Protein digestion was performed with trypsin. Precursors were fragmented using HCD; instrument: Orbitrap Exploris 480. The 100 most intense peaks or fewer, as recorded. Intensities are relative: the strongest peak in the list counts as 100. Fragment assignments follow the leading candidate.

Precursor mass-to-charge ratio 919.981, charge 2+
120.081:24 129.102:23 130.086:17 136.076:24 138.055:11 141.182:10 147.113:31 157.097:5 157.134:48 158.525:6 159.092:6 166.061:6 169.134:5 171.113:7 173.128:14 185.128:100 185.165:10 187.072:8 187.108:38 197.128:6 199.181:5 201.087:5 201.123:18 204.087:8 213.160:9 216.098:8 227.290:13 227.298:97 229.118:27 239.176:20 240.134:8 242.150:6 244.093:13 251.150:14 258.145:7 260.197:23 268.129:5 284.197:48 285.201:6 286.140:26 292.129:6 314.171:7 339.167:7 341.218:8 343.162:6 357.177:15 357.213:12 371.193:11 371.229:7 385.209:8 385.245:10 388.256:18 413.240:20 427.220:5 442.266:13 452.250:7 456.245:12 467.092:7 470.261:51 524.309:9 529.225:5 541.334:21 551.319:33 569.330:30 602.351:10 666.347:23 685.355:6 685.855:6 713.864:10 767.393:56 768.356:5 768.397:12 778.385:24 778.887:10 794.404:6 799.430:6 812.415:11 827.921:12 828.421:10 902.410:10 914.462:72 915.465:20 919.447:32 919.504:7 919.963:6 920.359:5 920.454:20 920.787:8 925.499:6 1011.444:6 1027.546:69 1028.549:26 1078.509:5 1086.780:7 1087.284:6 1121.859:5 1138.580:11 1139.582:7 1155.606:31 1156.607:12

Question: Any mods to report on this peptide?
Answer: No reportable modification.

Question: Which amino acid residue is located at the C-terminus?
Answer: The residue is lysine (K).

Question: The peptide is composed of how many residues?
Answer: The peptide is 16 residues long.

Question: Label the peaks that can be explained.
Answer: 185.128 b2, 914.462 y7, 1027.546 y8, 767.393 y6, 470.261 b5, 157.134 a2, 284.197 b3, 551.319 y4, 147.113 y1, 1155.606 y9, 569.330 b6, 229.118 int(VE), 1028.549 y8+i, 286.140 int(VEG), 136.076 immonium Y, 120.081 immonium F, 778.385 y13(2+), 666.347 y5, 129.102 y1-H2O, 260.197 y2, 541.334 a6, 413.240 b4, 915.465 y7+i, 388.256 y3, 201.123 int(VE-CO), 130.086 y1-NH3, 357.177 int(DQL), 244.093 int(DQ), 442.266 a5, 1156.607 y9+i, 827.921 y14(2+), 768.397 y6+i, 456.245 int(VDQL), 812.415 b8, 1138.580 y9-NH3, 713.864 y12(2+), 778.887 y13(2+)+i, 385.245 a4, 185.165 int(LV-CO), 828.421 y14(2+)+i, 213.160 int(LV), 385.209 int(VEGV), 187.072 int(EG), 216.098 int(DQ-CO), 371.229 y3-NH3, 452.250 b5-H2O, 1139.582 y9-NH3+i, 343.162 int(VDQ), 685.355 y11(2+), 242.150 int(QL), 285.201 b3+i, 794.404 b8-H2O, 925.499 b9, 292.129 int(YQ), 685.855 y11(2+)+i, 157.097 int(GV), 268.129 int(VEG-H2O)

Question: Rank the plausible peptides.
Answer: ALVEGVDQLFTDYQIK
Confidence: 99%
Other contenders: none in contention